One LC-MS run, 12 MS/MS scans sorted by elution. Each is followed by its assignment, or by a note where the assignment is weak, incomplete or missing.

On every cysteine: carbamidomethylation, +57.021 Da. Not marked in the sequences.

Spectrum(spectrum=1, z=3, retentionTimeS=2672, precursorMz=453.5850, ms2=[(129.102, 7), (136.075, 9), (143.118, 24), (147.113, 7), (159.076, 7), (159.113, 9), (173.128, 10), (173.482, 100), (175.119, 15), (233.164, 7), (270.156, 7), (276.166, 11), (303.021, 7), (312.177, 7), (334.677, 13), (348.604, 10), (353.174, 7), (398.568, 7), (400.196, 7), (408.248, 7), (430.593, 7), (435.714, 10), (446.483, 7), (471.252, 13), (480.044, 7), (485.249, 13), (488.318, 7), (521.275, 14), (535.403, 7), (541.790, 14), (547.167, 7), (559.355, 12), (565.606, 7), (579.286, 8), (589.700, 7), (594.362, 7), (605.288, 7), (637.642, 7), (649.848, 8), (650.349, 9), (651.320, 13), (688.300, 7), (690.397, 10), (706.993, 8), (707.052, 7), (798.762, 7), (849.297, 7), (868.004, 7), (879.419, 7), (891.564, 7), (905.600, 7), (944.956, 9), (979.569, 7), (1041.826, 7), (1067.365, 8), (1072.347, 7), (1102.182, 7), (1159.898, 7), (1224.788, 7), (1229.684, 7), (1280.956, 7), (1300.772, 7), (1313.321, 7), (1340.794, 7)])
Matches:
- RRPEEMAVLTR with an M+1 precursor (99%)
Peak assignments:
mz,ion
175.119,y_1
270.156,b_4++
276.166,y_2
334.677,b_5++
400.196,b_6++
435.714,b_7++
485.249,b_8++
488.318,y_4
541.790,b_9++
559.355,y_5
651.320,b_5-NH3
690.397,y_6

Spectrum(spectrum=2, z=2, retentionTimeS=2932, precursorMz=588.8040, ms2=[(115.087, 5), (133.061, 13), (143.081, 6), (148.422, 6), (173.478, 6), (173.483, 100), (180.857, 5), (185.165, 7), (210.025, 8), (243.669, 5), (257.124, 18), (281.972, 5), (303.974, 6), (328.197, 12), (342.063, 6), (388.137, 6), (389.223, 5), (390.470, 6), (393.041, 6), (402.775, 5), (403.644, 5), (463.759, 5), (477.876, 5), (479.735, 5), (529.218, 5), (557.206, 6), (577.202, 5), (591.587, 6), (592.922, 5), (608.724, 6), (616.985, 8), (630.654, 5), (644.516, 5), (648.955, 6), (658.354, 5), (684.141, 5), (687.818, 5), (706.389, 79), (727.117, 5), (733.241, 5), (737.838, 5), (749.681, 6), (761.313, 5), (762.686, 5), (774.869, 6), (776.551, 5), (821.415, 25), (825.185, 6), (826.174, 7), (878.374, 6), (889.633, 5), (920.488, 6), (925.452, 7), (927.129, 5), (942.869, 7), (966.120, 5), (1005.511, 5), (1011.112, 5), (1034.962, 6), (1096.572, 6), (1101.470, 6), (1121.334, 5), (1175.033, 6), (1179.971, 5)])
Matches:
- AANVDPYTVAR (75%)
Peak assignments:
mz,ion
115.087,a_2
143.081,b_2
257.124,b_3
328.197,y_3-NH3
706.389,y_6
821.415,y_7
920.488,y_8

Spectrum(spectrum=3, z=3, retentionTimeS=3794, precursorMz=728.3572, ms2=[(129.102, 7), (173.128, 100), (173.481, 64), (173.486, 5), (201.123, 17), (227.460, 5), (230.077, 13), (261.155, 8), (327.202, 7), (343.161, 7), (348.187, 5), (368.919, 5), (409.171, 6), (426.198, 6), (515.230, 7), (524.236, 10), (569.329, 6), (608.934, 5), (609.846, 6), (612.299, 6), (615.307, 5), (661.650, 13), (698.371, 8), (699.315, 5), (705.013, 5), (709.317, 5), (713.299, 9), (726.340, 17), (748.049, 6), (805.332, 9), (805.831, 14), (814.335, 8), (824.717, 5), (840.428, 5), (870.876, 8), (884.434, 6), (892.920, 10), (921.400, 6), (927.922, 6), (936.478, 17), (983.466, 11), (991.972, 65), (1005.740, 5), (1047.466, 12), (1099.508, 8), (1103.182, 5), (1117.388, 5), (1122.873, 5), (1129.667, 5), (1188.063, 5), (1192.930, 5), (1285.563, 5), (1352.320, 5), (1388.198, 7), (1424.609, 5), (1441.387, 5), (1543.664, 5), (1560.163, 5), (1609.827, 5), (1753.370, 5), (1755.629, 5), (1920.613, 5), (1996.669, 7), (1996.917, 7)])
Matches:
- TVPTKLEEGEM[+31.9898]PLNTYSNK (90%)
Peak assignments:
mz,ion
129.102,y_1-H2O
173.128,a_2
201.123,b_2
261.155,y_2
327.202,int PTK
348.187,y_3
569.329,int PTKLE
612.299,y_5
661.650,y_17+++
698.371,int PTKLEE
709.317,y_6-NH3
726.340,y_6
892.920,y_15++
936.478,y_8
983.466,y_17-NH3++
991.972,y_17++
1099.508,y_9
1285.563,y_11
1543.664,y_13

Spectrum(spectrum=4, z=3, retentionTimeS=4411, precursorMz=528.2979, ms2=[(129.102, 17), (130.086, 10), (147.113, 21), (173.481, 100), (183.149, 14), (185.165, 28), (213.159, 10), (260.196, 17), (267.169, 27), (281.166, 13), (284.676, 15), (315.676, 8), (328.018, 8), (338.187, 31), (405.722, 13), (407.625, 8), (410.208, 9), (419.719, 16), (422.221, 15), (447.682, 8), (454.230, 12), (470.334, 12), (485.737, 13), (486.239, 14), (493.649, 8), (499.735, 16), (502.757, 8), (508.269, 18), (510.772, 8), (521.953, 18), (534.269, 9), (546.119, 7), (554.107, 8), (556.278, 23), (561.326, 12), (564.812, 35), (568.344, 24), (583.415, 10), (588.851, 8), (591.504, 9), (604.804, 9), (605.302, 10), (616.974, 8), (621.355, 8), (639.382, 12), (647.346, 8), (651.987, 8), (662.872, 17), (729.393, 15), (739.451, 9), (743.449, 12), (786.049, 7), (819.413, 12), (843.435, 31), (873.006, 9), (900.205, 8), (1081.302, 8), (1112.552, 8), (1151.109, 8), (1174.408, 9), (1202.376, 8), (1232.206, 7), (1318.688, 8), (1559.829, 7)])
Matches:
- GLRPHNYCLPILK with an M+2 precursor (99%)
Peak assignments:
mz,ion
129.102,y_1-H2O
130.086,y_1-NH3
147.113,y_1
260.196,y_2
281.166,b_5++
338.187,b_6++
419.719,b_7++
470.334,y_4
499.735,b_8++
521.953,parent-NH3+++
556.278,b_9++
561.326,b_5
583.415,y_5
604.804,b_10++
605.302,b_10++ iso1
743.449,y_6

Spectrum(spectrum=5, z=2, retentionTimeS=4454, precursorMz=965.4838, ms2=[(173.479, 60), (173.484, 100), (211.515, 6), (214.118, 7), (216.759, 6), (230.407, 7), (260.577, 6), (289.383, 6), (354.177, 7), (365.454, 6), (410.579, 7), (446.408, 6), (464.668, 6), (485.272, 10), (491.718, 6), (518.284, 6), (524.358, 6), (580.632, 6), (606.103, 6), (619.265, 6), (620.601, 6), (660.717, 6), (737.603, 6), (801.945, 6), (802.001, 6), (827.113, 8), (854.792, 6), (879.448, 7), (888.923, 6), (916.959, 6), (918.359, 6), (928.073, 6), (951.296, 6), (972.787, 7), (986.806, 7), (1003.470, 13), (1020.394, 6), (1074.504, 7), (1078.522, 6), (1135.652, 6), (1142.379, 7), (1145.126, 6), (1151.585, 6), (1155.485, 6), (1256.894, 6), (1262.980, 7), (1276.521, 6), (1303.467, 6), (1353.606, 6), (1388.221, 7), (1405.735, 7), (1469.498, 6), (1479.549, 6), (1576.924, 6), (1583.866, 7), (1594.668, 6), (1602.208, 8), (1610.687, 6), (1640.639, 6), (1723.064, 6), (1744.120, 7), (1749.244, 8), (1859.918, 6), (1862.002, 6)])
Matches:
- AAAISALQEAGGDENAALEK with an M+1 precursor (60%)
Peak assignments:
mz,ion
214.118,b_3
485.272,b_6
1003.470,y_10
1074.504,y_11

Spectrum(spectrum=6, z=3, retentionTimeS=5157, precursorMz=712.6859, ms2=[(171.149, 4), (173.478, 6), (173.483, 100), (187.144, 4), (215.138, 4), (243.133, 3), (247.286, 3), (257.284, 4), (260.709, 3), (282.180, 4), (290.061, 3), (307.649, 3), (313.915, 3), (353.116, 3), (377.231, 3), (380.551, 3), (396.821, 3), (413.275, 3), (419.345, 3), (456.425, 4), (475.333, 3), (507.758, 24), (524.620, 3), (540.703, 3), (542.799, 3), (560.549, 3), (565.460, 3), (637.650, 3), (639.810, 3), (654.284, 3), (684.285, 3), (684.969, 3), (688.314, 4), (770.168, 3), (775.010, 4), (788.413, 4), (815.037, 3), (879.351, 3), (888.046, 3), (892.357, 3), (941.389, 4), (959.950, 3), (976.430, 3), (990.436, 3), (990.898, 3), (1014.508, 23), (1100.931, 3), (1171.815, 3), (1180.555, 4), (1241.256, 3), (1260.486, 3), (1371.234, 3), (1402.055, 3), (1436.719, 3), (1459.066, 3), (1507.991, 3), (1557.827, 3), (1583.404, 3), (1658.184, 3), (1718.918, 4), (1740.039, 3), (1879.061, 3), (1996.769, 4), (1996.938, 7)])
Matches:
- VVTIDSYEDVPENDEVALK with an M+1 precursor (60%)
Peak assignments:
mz,ion
171.149,a_2
282.180,b_3-H2O
413.275,b_4
507.758,y_9++
788.413,y_7
959.950,y_17-H2O++
1014.508,y_9

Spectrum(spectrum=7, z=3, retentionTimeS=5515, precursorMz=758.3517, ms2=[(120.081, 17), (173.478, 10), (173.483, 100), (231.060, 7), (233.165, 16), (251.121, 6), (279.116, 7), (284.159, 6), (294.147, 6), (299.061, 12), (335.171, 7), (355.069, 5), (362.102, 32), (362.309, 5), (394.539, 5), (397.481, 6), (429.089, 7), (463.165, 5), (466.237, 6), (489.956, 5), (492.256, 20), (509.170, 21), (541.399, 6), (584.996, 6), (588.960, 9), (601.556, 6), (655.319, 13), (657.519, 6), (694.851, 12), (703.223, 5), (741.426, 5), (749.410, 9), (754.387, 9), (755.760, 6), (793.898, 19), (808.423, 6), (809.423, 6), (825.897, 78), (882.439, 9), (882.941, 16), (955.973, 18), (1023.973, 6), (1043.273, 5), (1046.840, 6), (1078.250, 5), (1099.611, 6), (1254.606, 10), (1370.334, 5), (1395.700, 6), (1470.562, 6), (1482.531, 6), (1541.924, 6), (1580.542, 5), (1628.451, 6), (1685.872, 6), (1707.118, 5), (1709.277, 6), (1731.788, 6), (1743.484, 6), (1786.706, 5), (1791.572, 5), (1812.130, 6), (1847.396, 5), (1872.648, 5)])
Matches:
- DDMFLPTGTDESDKLAEIM[+15.9949]K with an M+1 precursor (90%)
Peak assignments:
mz,ion
120.081,imm. F
231.060,b_2
294.147,y_2
362.102,b_3
509.170,b_4
793.898,y_15-CH4SO++
825.897,y_15++
882.439,y_16++
882.941,y_16++ iso1
955.973,y_17++

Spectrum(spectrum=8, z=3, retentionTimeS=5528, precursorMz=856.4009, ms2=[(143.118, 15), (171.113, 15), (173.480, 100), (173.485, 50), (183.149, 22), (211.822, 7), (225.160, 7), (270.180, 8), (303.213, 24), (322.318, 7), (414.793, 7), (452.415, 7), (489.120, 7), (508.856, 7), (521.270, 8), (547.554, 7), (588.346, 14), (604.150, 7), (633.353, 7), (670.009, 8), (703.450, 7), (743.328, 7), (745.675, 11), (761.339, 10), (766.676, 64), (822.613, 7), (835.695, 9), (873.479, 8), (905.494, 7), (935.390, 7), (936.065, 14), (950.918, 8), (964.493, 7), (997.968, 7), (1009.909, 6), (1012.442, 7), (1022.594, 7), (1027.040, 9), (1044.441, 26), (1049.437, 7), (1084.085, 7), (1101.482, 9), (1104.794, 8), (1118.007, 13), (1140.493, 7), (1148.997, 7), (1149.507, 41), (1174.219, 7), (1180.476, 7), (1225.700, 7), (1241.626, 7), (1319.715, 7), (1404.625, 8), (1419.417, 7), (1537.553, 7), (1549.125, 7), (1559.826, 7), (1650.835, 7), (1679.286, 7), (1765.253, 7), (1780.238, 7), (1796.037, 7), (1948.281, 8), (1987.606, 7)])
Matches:
- GLVPLSNTNGESW[+31.9898]CM[+15.9949]GLDGLDKR (40%)
Peak assignments:
mz,ion
143.118,a_2
171.113,b_2
270.180,b_3
303.213,y_2
588.346,y_5
743.328,y_12++
766.676,y_20+++
873.479,y_8
935.390,y_16-NH3++
1012.442,y_18-CH4SO++
1044.441,y_18++
1149.507,y_20++

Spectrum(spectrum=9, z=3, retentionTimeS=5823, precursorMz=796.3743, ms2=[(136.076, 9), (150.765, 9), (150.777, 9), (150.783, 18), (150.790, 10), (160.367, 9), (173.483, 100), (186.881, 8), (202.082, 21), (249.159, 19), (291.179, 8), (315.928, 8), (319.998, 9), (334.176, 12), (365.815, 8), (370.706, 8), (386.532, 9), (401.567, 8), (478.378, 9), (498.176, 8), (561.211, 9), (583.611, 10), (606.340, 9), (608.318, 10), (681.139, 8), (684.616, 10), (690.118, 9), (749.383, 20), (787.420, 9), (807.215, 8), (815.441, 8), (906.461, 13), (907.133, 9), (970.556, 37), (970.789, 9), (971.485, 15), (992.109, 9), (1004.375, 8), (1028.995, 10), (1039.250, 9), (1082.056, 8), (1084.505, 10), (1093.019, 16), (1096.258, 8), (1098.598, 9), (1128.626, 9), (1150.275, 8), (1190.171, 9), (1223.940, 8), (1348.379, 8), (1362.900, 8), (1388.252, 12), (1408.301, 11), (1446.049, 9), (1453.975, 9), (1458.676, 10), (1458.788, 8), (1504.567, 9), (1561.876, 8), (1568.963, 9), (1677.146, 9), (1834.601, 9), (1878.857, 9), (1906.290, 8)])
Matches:
- SNEDEDEQEVLIHVPFDGSVK with an M+1 precursor (90%)
Peak assignments:
mz,ion
202.082,b_2
606.340,y_11++
749.383,y_7
906.461,y_16++
1084.505,y_19-NH3++
1093.019,y_19++
1098.598,y_10

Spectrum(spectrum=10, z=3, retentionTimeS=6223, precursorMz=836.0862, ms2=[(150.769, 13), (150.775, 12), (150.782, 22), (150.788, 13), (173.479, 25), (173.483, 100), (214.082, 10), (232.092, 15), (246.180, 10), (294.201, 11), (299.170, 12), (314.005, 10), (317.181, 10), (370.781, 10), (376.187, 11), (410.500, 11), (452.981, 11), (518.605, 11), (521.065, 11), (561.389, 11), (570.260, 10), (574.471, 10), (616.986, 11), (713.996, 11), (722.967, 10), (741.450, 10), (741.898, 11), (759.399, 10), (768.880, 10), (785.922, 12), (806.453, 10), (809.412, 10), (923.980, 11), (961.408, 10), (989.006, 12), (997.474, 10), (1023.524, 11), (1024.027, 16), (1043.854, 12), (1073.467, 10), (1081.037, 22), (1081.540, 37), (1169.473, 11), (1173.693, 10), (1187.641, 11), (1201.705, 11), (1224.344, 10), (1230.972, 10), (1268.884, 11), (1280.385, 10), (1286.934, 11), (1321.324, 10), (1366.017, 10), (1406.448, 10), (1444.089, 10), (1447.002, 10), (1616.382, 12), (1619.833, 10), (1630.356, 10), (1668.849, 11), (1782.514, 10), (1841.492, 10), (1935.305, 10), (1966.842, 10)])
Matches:
- SGSIDAQEFFVHPAPLGTNLYNK with an M+1 precursor (90%)
Peak assignments:
mz,ion
214.082,b_3-H2O
232.092,b_3
785.922,y_14++
809.412,y_7
923.980,y_16++
1023.524,y_18++
1024.027,y_18++ iso1
1081.037,y_19++
1081.540,y_19++ iso1
1187.641,y_11

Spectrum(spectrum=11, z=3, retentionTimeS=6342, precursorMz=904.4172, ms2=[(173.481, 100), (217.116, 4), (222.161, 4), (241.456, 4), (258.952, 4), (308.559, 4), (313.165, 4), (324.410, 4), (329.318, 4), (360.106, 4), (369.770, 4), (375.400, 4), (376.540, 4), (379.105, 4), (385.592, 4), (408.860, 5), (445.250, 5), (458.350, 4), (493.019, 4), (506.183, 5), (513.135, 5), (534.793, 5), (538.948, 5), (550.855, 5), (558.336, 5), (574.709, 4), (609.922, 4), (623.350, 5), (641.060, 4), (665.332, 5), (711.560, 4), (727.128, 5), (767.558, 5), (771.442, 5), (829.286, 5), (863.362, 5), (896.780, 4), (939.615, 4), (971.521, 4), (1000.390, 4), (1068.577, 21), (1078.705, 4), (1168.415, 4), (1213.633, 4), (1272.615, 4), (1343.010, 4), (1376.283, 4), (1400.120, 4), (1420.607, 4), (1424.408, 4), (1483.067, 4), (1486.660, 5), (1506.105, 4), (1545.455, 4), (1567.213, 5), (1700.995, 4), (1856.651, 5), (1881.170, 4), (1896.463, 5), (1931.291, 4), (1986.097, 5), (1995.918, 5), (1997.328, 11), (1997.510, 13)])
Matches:
- GSDTCELVFENCEVPAENVLGGVGR with an M+3 precursor (60%)
Peak assignments:
mz,ion
445.250,y_5
534.793,y_11++
558.336,y_6
771.442,y_8
971.521,y_10
1068.577,y_11

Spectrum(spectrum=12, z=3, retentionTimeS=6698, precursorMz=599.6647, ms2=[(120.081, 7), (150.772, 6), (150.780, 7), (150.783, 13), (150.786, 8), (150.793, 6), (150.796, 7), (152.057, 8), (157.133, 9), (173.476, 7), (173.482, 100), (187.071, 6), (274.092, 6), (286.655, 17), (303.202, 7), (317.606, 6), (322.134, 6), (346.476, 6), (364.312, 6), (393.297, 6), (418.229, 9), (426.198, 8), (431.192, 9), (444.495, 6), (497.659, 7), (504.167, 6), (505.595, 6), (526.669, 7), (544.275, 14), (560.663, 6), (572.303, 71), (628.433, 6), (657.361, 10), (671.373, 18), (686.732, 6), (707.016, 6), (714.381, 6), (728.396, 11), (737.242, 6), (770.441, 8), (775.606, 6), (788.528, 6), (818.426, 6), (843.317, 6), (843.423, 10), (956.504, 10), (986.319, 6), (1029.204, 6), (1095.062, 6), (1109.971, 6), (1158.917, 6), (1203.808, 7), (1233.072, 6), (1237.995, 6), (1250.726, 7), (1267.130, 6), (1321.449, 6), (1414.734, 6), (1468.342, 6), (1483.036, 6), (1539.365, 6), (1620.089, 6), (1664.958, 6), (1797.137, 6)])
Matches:
- IAPDAFLLGEVVPGN[+0.9840]GVK (90%)
Peak assignments:
mz,ion
120.081,imm. F
157.133,a_2
286.655,y_6++
303.202,y_3
418.229,y_4
426.198,int PGN[+0.9840]GV
431.192,int PDAF
544.275,int PDAFL
572.303,y_6
657.361,int PDAFLL
671.373,y_7
728.396,b_7
770.441,y_8
956.504,y_10

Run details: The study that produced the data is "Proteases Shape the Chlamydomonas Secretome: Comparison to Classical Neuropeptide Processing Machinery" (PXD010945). The analysed material came from Chlamydomonas reinhardtii. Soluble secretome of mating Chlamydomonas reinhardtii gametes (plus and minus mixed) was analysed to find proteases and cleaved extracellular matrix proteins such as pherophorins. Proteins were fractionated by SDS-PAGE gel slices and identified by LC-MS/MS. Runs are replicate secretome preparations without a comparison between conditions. Sample details: material: soluble secretome of mating gametes; extract: SDS-PAGE gel slice, tryptic digest. Enzyme: trypsin. Instrument and fragmentation method: Orbitrap Fusion, HCD.